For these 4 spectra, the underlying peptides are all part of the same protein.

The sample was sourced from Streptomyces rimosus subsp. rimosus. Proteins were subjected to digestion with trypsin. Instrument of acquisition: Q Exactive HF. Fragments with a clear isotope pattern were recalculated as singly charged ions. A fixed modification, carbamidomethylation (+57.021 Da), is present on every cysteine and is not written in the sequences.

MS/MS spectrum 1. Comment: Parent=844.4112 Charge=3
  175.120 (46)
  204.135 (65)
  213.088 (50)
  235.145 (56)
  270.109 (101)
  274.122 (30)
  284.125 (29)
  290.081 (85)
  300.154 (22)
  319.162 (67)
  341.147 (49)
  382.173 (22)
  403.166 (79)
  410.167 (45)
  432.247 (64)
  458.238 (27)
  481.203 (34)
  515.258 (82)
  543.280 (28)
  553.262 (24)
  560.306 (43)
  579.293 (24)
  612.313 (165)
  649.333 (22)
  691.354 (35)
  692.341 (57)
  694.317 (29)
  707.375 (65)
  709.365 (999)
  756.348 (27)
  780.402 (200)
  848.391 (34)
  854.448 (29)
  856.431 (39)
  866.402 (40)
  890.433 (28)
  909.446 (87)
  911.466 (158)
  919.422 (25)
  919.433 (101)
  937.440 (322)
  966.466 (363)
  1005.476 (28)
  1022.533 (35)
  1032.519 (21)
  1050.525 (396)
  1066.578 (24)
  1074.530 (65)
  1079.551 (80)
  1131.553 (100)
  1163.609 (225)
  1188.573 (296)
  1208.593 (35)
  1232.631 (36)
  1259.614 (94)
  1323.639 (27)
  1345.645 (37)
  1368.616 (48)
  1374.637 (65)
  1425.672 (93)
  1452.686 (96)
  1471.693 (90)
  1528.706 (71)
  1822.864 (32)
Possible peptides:
1. LAEGHADATAILCELGEAPPGPGER: 99%
Peak assignments:
mz,ion
709.37,y7
1050.53,b11
966.47,y10
937.44,b10
1163.61,b12
780.40,y8
612.31,y6
1452.69,b14
909.45,y9
290.08,int. CE
515.26,y5
1079.55,y11
403.17,int. LCE
692.34,y7-NH3
341.15,int. GPGE
1368.62,y13
175.12,y1
866.40,b9
1208.59,y12
691.35,y7-H2O
1022.53,a11
848.39,b9-H2O
1822.86,b18
274.12,int. LC
694.32,b7
284.13,int. PGE
458.24,y4
1323.64,b13
919.42,b10-H2O
579.29,b6
300.15,int. ELG
1032.52,b11-H2O

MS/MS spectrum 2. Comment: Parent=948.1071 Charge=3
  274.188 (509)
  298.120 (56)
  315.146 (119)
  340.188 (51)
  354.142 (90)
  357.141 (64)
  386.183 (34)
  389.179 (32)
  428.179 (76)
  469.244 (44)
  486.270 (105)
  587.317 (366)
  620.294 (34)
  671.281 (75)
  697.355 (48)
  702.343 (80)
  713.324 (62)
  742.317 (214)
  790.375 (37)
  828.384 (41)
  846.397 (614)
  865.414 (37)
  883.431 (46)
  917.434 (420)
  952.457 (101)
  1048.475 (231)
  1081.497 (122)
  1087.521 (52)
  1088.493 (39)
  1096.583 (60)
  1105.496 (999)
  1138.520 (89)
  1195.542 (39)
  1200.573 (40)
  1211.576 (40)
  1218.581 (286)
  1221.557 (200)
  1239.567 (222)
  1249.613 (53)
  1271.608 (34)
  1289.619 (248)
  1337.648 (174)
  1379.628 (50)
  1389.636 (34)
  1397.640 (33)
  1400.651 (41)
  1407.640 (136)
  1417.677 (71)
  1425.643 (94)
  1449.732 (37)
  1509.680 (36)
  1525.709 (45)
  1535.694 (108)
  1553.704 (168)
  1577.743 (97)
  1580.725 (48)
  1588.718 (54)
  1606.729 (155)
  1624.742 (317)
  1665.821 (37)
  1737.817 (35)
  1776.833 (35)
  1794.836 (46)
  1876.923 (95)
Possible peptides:
1. TDHPGYAPLEGTWQAIGMAGSDTPDVR: 99%
Peak assignments:
mz,ion
1105.50,y11
846.40,y8
274.19,y2
917.43,y9
587.32,y5
1624.74,b15
1218.58,y12
1289.62,y13
1048.48,y10
1239.57,b12
742.32,b7
1221.56,b12-H2O
1553.70,b14
1606.73,b15-H2O
1407.64,b13-H2O
1081.50,b10
315.15,int. WQ
1535.69,b14-H2O
486.27,y4
952.46,b9
1425.64,b13
354.14,b3
1138.52,b11
702.34,y6
671.28,b6
1417.68,y14
713.32,b13 2+
340.19,int. PLE
1794.84,b17
1525.71,a14
469.24,y4-NH3
1400.65,y14-NH3
828.38,y8-H2O
1200.57,y12-H2O
1211.58,a12
1737.82,b16
1776.83,b17-H2O
386.18,y7-H2O 2+
1271.61,y13-H2O

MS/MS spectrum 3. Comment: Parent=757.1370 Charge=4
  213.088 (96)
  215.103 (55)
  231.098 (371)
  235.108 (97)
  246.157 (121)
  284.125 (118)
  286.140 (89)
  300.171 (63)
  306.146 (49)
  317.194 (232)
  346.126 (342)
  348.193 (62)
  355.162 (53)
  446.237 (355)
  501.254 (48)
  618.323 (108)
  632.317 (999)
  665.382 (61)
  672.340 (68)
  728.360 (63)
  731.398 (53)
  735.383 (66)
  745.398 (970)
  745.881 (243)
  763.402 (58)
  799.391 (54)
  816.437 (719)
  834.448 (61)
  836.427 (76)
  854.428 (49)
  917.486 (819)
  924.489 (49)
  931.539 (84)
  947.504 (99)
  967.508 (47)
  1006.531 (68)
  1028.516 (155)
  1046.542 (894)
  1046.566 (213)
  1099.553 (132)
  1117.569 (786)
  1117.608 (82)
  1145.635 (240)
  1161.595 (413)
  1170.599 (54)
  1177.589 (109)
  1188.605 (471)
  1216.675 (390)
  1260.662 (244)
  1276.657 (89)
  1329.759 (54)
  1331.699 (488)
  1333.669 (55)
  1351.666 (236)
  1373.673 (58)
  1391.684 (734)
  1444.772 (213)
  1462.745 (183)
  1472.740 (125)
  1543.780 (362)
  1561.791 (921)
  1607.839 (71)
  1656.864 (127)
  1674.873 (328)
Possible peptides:
1. TEDPLTAAHLGAVDVALYAAETALWEAAR: 99%
Peak assignments:
mz,ion
632.32,y5
745.40,y6
1561.79,b16
917.49,y8
1117.57,y10
1391.68,b14
816.44,y7
1331.70,y26-H2O 2+
1188.61,y11
231.10,b2
1543.78,b16-H2O
446.24,y4
346.13,b3
1674.87,b17
745.88,b15 2+
1351.67,y12
317.19,y3
1462.75,y28 2+
1028.52,y9-H2O
1099.55,y10-H2O
1656.86,b17-H2O
1472.74,b15-H2O
246.16,y2
1177.59,b12
235.11,int. YA
213.09,b2-H2O
1276.66,b13
286.14,int. AVD
300.17,y3-NH3
348.19,int. ALY
1373.67,b14-H2O
215.10,int. VD
1333.67,y12-H2O
1170.60,y11-H2O
799.39,b8
306.15,int. YAA

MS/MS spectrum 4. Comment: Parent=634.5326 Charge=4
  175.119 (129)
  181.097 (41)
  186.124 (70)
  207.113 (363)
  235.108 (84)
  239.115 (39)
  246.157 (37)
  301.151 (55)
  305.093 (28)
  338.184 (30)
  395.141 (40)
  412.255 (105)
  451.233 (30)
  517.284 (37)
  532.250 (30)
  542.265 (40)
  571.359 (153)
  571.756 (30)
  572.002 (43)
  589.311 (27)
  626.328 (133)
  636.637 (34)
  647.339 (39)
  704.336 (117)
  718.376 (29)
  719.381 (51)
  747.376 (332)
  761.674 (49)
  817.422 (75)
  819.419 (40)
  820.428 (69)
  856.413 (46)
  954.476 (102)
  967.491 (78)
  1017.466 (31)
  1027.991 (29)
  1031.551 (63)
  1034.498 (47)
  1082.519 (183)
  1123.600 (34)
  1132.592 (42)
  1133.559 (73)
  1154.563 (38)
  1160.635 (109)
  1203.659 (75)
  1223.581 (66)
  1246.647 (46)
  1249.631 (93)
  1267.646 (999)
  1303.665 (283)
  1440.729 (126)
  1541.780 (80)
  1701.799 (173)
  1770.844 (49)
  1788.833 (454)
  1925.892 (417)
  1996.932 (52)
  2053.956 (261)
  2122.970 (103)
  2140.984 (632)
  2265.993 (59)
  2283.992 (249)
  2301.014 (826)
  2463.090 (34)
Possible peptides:
1. AYCSGAHSCTHGLVTADTEEGRR: 99%
Peak assignments:
mz,ion
2301.01,y21
2140.98,y20
1788.83,y16
1925.89,y17
207.11,a2
747.38,y6
1303.67,y12
2053.96,y19
2283.99,y21-NH3
1701.80,y15
175.12,y1
1440.73,y13
2122.97,y20-H2O
235.11,b2
1541.78,y14
1133.56,y10
1996.93,y18
1034.50,y9
1246.65,y11
395.14,b3
239.12,int. TH
517.28,y4
1017.47,y9-NH3
305.09,int. CSG

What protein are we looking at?
Acyl-CoA dehydrogenase, middle domain (SRIMR7_00525, A0ABY3YSB8).

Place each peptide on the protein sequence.
LAEGHADATAILCELGEAPPGPGER (63-87), AYCSGAHSCTHGLVTADTEEGRR (116-138), TDHPGYAPLEGTWQAIGMAGSDTPDVR (144-170), TEDPLTAAHLGAVDVALYAAETALWEAAR (219-247).

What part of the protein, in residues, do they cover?
104 of 344 residues (30%).